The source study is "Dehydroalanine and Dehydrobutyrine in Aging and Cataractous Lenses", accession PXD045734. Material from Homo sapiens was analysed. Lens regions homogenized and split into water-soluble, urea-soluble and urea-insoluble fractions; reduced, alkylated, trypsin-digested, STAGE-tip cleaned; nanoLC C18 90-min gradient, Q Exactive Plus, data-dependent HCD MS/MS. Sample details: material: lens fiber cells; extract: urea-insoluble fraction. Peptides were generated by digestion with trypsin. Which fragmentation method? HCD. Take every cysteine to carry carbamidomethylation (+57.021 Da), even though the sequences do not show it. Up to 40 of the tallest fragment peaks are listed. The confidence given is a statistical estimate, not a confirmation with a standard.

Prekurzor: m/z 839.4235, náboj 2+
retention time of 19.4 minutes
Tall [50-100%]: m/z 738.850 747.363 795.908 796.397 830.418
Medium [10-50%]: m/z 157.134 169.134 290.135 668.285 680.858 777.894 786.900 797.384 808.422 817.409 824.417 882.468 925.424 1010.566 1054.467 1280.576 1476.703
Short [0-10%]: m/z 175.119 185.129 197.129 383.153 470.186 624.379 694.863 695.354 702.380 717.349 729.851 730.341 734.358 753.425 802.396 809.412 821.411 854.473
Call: unassigned